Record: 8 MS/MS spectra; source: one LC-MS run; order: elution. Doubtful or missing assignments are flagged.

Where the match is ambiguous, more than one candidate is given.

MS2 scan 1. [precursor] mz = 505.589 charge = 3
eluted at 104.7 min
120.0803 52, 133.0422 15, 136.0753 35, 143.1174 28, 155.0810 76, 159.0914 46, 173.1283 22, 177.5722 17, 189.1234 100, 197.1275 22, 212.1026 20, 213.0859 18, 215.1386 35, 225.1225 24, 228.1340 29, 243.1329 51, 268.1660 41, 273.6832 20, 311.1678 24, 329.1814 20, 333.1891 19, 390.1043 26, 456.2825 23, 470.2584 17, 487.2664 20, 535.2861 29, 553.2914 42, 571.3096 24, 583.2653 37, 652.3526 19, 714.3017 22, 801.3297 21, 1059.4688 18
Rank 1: ELVQTVNC(cam)DPGLAV
Estimated confidence: 80%
Other possibilities: n/a
What each peak is:
133.04	imm(C(cam))
189.12	y2
215.14	a2
225.12	b2-18
243.13	b2
268.17	PGL internal
329.18	VQT internal
390.10	NC(cam)D internal
456.28	y5
470.26	b4
553.29	b5-18
571.31	b5
1059.47	b9

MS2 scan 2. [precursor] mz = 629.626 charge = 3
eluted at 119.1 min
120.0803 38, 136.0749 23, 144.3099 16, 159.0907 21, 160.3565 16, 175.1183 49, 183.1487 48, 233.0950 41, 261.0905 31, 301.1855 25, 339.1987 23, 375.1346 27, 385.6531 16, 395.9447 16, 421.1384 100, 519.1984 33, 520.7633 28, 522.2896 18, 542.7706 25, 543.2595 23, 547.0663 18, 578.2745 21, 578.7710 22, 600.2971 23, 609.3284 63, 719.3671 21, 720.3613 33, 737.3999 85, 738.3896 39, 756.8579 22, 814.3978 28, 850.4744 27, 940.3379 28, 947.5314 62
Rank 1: MENAELDVPIQSVFTR, carrying a calcium ion in place of two protons (+37.947 Da) at an undetermined site
Estimated confidence: 90%
Other possibilities: n/a
What each peak is:
120.08	imm(F)
175.12	y1
233.10	a2
261.09	b2
375.13	b3
600.30	y10^2+
609.33	y5
720.36	y6-17
737.40	y6
756.86	y13^2+
850.47	y7
940.34	b8
947.53	y8

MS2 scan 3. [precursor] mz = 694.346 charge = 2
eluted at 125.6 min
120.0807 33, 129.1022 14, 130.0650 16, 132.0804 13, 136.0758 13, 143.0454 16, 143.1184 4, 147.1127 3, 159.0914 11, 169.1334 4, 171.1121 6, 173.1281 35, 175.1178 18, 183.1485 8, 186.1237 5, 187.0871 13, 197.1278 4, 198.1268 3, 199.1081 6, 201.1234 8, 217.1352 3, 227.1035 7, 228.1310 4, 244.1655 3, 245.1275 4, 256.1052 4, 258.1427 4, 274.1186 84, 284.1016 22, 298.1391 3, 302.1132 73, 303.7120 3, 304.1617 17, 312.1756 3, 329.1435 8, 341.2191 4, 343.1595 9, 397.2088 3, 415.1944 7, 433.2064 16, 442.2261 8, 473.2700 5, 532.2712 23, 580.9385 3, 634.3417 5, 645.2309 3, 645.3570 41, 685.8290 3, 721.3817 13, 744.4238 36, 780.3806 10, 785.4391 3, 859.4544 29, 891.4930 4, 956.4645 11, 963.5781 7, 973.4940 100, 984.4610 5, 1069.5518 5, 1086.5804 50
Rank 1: DWINDVLVEER
Estimated confidence: 99%
Other possibilities: n/a
What each peak is:
159.09	imm(W)
175.12	y1
274.12	a2
284.10	b2-18
302.11	b2
304.16	y2
329.14	NDV internal
343.16	IND internal
415.19	b3
433.21	y3
442.23	INDV internal
532.27	y4
645.36	y5
685.83	precursor-17^2+
744.42	y6
859.45	y7
956.46	y8-17
973.49	y8
1069.55	y9-17
1086.58	y9

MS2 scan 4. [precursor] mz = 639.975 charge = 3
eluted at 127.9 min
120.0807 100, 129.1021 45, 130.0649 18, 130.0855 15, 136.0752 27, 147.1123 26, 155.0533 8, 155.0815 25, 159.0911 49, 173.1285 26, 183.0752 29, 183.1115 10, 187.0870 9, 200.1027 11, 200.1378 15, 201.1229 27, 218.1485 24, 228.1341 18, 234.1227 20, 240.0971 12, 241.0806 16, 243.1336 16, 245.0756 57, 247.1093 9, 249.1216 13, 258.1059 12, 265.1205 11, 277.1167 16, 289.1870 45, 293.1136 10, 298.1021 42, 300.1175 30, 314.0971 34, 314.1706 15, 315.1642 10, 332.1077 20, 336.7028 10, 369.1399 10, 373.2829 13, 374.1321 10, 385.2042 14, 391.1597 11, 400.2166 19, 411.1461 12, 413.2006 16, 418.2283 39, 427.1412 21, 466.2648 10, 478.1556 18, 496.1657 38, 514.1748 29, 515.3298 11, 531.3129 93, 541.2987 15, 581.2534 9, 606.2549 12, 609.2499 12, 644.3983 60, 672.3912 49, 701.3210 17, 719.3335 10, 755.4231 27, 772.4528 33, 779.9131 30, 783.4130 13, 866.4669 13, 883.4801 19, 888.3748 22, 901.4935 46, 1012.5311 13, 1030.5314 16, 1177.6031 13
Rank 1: (pyro)-EADESLNFEEQILEAAK
Estimated confidence: 75%
Other possibilities: n/a
What each peak is:
120.08	imm(F)
129.10	y1-18
130.09	y1-17
147.11	y1
155.08	a2
183.08	b2
200.14	y2-18
201.12	y2-17
218.15	y2
228.13	LN internal
240.10	EQ-18 internal
243.13	LE internal
245.08	DE internal
249.12	FE-28 internal
258.11	EQ internal
277.12	FE internal
289.19	y3
298.10	b3
314.10	DES-18 internal
314.17	LEA internal
315.16	SLN internal
332.11	DES internal
385.20	LEAA internal
391.16	NFE internal
400.22	y4-18
418.23	y4
427.14	b4
496.17	b5-18
514.17	b5
531.31	y5
609.25	b6-18
644.40	y6
755.42	y7-17
772.45	y7
883.48	y8-18
888.37	b8
901.49	y8
1012.53	y9-18
1030.53	y9
1177.60	y10

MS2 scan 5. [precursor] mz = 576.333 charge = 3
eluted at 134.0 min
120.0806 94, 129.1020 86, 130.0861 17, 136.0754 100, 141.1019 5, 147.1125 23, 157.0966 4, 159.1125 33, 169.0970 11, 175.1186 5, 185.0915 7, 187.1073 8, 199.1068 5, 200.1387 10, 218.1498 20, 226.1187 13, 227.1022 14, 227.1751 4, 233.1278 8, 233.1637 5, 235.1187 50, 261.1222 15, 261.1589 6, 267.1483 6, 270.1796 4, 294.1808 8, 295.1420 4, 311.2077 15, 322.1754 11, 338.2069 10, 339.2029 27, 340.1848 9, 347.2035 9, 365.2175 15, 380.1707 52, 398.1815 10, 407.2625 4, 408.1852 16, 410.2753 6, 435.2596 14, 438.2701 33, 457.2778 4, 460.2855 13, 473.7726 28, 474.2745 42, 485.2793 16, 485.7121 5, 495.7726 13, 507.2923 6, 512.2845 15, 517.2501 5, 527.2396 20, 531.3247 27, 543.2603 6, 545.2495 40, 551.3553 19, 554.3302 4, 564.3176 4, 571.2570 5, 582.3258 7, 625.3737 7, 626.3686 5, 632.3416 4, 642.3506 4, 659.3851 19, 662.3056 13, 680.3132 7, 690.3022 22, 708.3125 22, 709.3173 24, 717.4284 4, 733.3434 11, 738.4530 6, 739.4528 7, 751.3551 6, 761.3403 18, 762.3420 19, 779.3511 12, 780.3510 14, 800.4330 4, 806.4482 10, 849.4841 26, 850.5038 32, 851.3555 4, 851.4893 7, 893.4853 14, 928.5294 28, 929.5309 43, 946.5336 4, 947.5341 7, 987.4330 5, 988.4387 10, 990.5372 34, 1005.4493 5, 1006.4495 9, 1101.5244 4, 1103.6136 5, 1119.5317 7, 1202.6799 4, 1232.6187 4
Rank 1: SVPAGIVIPSFQALTAR
Estimated confidence: 99%
Other possibilities: n/a
What each peak is:
120.08	imm(F)
159.11	a2
169.10	b2-18
175.12	y1
187.11	b2
347.20	y3
460.29	y4
495.77	y9^2+
507.29	b6-18
531.32	y5
642.35	y6-17
659.39	y6
806.45	y7
893.49	y8
990.54	y9
1103.61	y10
1202.68	y11

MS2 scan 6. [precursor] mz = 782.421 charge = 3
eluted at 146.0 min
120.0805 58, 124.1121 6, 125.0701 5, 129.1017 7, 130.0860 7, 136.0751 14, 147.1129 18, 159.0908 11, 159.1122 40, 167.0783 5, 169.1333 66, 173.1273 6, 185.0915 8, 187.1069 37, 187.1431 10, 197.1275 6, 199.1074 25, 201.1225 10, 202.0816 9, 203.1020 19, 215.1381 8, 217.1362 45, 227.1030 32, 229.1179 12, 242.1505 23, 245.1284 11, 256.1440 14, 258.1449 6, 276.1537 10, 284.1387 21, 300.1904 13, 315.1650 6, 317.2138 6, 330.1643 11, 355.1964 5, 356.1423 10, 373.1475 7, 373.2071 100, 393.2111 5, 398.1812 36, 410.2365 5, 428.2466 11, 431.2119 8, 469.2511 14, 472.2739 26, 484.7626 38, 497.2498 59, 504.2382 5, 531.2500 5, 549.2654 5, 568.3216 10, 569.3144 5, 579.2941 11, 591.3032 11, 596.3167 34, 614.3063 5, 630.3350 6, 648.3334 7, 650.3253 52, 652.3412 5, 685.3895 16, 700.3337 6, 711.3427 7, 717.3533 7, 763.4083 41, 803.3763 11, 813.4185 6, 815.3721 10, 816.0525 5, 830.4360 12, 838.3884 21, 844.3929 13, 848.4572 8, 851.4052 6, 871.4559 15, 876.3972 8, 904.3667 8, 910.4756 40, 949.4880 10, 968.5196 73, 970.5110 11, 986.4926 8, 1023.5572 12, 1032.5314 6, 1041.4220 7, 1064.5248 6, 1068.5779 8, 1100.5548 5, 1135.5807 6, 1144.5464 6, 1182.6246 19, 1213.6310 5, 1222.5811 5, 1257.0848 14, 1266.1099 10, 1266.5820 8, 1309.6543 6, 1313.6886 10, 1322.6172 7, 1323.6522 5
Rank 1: SVLQYGSITTIDVPWNVVPEK
Estimated confidence: 99%
Other possibilities: n/a
What each peak is:
129.10	y1-18
130.09	y1-17
136.08	imm(Y)
147.11	y1
159.09	imm(W)
159.11	a2
187.11	b2
258.14	y2-18
276.15	y2
300.19	b3
330.16	TID internal
355.20	y3-18
373.21	y3
398.18	PWN internal
410.24	b4-18
428.25	b4
431.21	TTID internal
472.27	y4
484.76	y8^2+
497.25	VPWN internal
591.30	b5
596.32	PWNVV internal
630.34	b6-18
648.33	b6
685.39	y6
717.35	b7-18
830.44	b8-18
848.46	b8
871.46	y7
949.49	b9
968.52	y8
1032.53	b10-18
1182.62	y10

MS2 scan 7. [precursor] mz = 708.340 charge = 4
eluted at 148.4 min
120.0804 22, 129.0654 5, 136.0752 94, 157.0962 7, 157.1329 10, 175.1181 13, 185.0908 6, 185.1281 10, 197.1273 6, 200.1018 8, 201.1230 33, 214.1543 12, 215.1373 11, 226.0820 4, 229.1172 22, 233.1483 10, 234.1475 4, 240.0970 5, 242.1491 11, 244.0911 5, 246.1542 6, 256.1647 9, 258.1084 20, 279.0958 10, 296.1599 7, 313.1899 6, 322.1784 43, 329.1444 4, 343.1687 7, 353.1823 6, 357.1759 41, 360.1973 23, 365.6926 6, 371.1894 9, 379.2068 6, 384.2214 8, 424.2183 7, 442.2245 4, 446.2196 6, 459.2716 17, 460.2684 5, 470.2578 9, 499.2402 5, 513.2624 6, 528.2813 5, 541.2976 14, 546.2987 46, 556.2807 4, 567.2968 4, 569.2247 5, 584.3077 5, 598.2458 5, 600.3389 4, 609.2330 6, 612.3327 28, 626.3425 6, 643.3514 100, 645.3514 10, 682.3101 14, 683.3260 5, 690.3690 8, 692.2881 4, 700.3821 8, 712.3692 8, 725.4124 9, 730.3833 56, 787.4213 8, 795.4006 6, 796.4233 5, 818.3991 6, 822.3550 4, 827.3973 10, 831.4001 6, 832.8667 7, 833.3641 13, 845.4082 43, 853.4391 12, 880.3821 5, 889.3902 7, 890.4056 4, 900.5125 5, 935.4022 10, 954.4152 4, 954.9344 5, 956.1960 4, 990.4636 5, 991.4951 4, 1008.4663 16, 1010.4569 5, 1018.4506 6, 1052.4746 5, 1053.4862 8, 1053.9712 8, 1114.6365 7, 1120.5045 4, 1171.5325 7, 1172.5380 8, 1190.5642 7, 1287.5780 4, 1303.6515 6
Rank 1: VEQIAAIAQELNELDYYDSPSVNAR with a sodium ion in place of a proton (+21.982 Da) (unlocalised)
Estimated confidence: 90%
Other possibilities: n/a
What each peak is:
136.08	imm(Y)
157.10	SP-28 internal
157.13	IA-28 internal
175.12	y1
185.09	SP internal
185.13	IA internal
200.10	AQ internal
201.12	a2
214.15	QI-28 internal
229.12	b2
240.10	EQ-18 internal
242.15	QI internal
246.15	y2
256.16	IAA internal
258.11	EQ internal
279.10	DY internal
322.18	y6^2+
329.14	AQE internal
343.17	y3-17
353.18	EQI-18 internal
357.18	b3
360.20	y3
365.69	y7^2+
371.19	EQI internal
384.22	QIAA internal
442.22	EQIA internal
459.27	y4
470.26	b4
528.28	y5-18
541.30	b5
546.30	y5
612.33	b6
643.35	y6
712.37	y7-18
725.41	b7
730.38	y7
827.40	y8-18
832.87	y14^2+
833.36	y14^2+ 13C
845.41	y8
880.38	y15-18^2+
889.39	y15^2+
990.46	y9-18
1008.47	y9
1053.49	y18^2+
1171.53	y10
1172.54	y21-17^2+

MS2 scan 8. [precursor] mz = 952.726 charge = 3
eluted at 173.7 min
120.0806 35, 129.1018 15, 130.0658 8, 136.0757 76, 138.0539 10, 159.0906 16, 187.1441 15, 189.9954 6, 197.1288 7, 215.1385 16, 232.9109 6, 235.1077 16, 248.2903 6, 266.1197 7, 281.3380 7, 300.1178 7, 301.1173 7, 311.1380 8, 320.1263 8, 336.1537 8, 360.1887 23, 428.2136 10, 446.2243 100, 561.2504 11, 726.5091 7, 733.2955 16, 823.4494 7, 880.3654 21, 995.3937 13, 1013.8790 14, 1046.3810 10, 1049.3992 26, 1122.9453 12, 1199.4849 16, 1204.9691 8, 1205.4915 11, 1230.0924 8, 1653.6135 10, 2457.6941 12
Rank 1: LTYAYFAGGDAGDAFDGFDFGDDPSDK plus a sodium ion in place of a proton (+21.982 Da), site not determined
Estimated confidence: 40%
Other possibilities: n/a
What each peak is:
120.08	imm(F)
129.10	y1-18
136.08	imm(Y)
187.14	a2
197.13	b2-18
215.14	b2
235.11	YA internal
300.12	DPS internal
311.14	YF internal
320.13	FDG internal
336.15	TYA internal
360.19	b3-18
428.21	y4-18
446.22	y4
561.25	y5
733.30	y7
880.37	y8
995.39	y9
1013.88	y20^2+
1049.40	y21^2+
1199.48	y11

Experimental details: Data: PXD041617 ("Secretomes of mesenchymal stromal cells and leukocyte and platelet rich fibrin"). Source organism: Homo sapiens. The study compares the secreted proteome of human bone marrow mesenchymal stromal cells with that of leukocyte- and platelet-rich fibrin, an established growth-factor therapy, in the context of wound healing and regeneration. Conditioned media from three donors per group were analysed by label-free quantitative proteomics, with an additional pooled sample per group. Conditions of this sample: material: L-PRF conditioned medium; extract: conditioned medium, 3 kDa ultrafiltration. Proteolysis was carried out with trypsin. Measured on LTQ Orbitrap Elite (HCD).